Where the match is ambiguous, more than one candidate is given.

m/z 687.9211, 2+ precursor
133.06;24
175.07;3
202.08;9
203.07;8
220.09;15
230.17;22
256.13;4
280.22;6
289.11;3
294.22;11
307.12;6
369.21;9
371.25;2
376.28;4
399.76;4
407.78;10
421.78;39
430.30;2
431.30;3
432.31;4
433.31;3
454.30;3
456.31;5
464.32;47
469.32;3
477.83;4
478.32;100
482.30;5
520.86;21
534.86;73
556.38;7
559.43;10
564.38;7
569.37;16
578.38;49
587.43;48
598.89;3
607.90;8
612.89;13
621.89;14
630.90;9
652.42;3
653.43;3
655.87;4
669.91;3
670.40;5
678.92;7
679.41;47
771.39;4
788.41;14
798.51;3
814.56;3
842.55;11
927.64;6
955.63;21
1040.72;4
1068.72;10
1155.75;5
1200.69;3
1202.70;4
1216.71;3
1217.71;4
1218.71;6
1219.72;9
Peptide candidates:
* [TMT6plex]-K[TMT6plex]PGTLISSN [0.99]
Modifications: a TMT 6/10/11-plex tag on the N-terminus and a TMT 6/10/11-plex tag on K1
Formula: C55[13C]8H109N13[15N]2O18
Calculated monoisotopic mass: 1373.8284 Da
Cleavages seen: 6 of 8
Neutral mass: 1373.828 Da
Peptide ends: one end was not made by the enzyme
Marked peaks: {"133.06": "y1", "175.07": "int SS", "203.07": "y2-NH3", "220.09": "y2", "230.17": "intact tag", "256.13": "int PGT", "289.11": "y3-H2O", "307.12": "y3", "369.21": "int PGTL", "421.78": "b4++", "469.32": "b5-H2O++", "478.32": "b5++", "482.30": "int PGTLI", "534.86": "b6++", "559.43": "a1", "569.37": "b7-H2O++", "578.38": "b7++", "587.43": "b1", "612.89": "b8-H2O++", "621.89": "b8++", "678.92": "parent-H2O++", "679.41": "parent-NH3++", "771.39": "y8-NH3", "788.41": "y8", "814.56": "a4", "842.55": "b4", "927.64": "a5", "955.63": "b5", "1040.72": "a6", "1068.72": "b6", "1155.75": "b7"}

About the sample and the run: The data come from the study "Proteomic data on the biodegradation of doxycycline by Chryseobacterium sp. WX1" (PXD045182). Taxonomy: Chryseobacterium sp. P567. Recorded for this sample: strain: WX1; material: cells; time: 24 h; medium: doxycycline degradation medium. Protease for the digest: trypsin. Run on Orbitrap Exploris 480, fragmented with HCD.